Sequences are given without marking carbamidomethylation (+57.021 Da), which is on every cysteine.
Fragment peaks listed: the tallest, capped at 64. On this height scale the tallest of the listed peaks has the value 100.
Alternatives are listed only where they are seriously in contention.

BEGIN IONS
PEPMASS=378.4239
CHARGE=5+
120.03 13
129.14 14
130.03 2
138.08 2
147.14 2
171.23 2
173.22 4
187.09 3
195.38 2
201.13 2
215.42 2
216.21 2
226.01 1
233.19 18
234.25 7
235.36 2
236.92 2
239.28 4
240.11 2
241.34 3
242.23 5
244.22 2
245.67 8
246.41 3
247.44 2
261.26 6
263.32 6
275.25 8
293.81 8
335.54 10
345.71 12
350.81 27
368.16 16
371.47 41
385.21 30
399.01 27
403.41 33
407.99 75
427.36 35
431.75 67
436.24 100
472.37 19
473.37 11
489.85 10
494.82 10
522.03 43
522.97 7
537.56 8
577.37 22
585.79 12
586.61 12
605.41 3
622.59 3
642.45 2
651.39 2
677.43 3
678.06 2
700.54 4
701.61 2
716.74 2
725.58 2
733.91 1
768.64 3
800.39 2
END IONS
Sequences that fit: {"FIKESIQTLKPVNDKK": 0.99}
Modified residues: none; Calculated mass: 1887.0829 Da; Precursor mass error: +0.1 ppm; Explained intensity: 18%; Bonds covered: 4 of 15; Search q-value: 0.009; Protein's organism: Staphylococcus aureus; Observed mass: 1887.083 Da; Order taken from the database: F1-I2, K3-S5, I6-Q7, T8-D14
Matched peaks: 522.03 (y9^2+), 350.81 (y6^2+ or b6-H2O^2+), 233.19 (a2), 129.14 (y1-H2O), 120.03 (immonium F), 585.79 (y10^2+ or b10-H2O^2+), 275.25 (y2), 261.26 (b2), 605.41 (b5)

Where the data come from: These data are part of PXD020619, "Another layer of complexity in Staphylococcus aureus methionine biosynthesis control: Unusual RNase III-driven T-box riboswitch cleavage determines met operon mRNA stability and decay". Taxon: Staphylococcus aureus subsp. aureus str. Newman. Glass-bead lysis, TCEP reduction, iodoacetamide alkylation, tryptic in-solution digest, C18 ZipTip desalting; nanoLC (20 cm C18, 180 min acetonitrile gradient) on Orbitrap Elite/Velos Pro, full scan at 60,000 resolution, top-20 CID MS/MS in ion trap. Digestion protease: trypsin. The fragment scans are low resolution (about ±0.5 m/z).